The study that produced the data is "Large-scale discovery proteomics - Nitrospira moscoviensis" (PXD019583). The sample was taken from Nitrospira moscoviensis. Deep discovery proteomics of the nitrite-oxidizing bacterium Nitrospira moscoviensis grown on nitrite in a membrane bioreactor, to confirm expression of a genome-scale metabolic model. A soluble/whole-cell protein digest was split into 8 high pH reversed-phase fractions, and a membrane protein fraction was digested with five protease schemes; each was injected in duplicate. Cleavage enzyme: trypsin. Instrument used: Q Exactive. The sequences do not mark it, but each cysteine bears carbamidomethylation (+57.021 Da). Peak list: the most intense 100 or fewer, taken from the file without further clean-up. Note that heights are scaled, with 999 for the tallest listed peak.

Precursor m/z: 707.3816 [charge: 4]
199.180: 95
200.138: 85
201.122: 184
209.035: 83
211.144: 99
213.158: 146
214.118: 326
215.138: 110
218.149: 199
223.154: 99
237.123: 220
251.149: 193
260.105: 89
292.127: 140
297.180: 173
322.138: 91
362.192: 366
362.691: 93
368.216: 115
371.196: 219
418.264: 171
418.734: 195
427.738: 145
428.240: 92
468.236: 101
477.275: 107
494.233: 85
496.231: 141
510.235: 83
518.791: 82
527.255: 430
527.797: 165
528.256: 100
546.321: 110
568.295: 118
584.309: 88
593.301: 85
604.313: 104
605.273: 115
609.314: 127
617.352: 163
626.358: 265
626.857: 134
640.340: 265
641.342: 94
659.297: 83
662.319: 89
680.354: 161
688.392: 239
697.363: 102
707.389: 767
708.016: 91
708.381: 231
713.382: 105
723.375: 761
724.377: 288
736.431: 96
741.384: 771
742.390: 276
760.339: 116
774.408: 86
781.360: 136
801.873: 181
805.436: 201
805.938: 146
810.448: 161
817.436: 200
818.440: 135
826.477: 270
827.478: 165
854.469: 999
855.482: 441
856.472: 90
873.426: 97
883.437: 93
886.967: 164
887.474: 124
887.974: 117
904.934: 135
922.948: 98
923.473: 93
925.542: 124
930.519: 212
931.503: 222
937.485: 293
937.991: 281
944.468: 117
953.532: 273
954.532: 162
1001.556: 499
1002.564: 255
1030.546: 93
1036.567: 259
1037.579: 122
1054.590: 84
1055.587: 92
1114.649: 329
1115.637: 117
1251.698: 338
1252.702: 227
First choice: RPGTDITLVTYGAMVHLALEAAQSLAK
Confidence: 99%
Theoretical neutral mass: 2825.5109 Da | Explained intensity: 68% | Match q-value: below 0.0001 | Protein: 2-oxoisovalerate dehydrogenase, beta subunit (bkdAB, A0A0K2G6B2) | Protein's organism: Nitrospira moscoviensis | Order not shown by the fragments: R1-D5, G12-V15, S24-L25, A26-K27
Fragment ions:
ion	m/z
y2-H2O	200.138
y2-NH3	201.122
int(LV)	213.158
int(IT)	215.138
y2	218.149
int(HL-CO)	223.154
int(HL)	251.149
int(GAM)	260.105
int(YGA)	292.127
int(TYG)	322.138
b7-H2O 2+	362.192
b7-H2O 2+ 13C	362.691
b7 2+	371.196
y4	418.264
b8-H2O 2+	418.734
b8 2+	427.738
b8 2+ 13C	428.240
b9 2+	477.275
b10-H2O 2+	518.791
b5	527.255
b10 2+	527.797
b5 13C	528.256
y5	546.321
b17 3+	609.314
y6	617.352
y12 2+	626.358
y12 2+ 13C	626.857
b6	640.340
b6 13C	641.342
y7	688.392
b7-H2O	723.375
b7-H2O 13C	724.377
b7	741.384
b7 13C	742.390
y16 2+	805.436
y16 2+ 13C	805.938
y8	817.436
y8 13C	818.440
a8	826.477
a8 13C	827.478
b8	854.469
y17 2+	886.967
y17 2+ 13C	887.474
y17 2+ 13C2	887.974
a9	925.542
y9	930.519
y18 2+	937.485
y18 2+ 13C	937.991
b9	953.532
b9 13C	954.532
y10	1001.556
y10 13C	1002.564
b10-H2O	1036.567
b10-H2O 13C	1037.579
b10	1054.590
b10 13C	1055.587
y11	1114.649
y12	1251.698
y12 13C	1252.702